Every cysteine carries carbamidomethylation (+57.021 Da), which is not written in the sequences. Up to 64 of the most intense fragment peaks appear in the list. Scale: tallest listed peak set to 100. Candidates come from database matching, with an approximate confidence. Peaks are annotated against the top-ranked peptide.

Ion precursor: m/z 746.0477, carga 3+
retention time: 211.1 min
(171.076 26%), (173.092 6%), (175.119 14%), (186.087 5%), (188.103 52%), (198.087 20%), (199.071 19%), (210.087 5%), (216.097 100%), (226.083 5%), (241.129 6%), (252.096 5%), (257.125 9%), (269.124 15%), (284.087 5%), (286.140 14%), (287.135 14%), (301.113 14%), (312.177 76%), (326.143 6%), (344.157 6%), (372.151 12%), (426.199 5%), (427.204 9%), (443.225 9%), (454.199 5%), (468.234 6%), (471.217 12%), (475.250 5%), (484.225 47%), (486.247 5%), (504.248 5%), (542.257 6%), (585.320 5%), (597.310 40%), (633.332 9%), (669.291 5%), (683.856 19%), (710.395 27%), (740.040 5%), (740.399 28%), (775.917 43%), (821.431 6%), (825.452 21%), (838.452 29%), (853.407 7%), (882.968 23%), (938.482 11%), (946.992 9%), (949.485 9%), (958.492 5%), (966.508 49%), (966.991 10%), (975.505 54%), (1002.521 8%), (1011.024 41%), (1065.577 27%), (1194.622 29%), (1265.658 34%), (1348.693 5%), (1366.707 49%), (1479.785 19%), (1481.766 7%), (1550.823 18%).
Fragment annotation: y1 (175.12); y2 (312.18); y3 (427.20); y4 (484.23); y5 (597.31); y6 (710.40); y7 (838.45); y8 (966.51); y9 (1065.58); y10 (1194.62); y11 (1265.66); y11++ (633.33); y12 (1366.71); y12++ (683.86); y13 (1479.79); y13++ (740.40); y14 (1550.82); y14++ (775.92); y15++ (825.45); y16++ (882.97); y17++ (946.99); y18++ (975.51); y19++ (1011.02); b2 (216.10); b3 (287.14); b4 (344.16); y7-NH3 (821.43); y8-NH3 (949.49); y8-NH3++ (475.25); y12-H2O (1348.69); y17-NH3++ (938.48); y18-NH3++ (966.99); b2-H2O (198.09); b2-NH3 (199.07); b3-H2O (269.12); b4-H2O (326.14); b5-H2O (454.20); b9-NH3 (853.41); a2 (188.10); precursor-H2O+++ (740.04); int. TA (173.09); int. GQ (186.09); int. QQ (257.13); int. DVA (286.14); int. GQD (301.11); int. AGQD (372.15)
Proposed sequence: NTAGQDVALTAEVQQLLGDHR (almost certain)
Modifications: none
Calculated monoisotopic mass: 2235.1244 Da
Precursor error: -1.4 ppm
Backbone bonds with an ion: 19 of 20
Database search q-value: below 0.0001
Order taken from the database: N1-T2

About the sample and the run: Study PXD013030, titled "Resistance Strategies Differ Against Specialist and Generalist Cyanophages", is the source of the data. Sample conditions: organism: Synechococcus; treatment: cyanophage infection. Proteolysis was carried out with trypsin. Instrument: Q Exactive; fragmentation: HCD.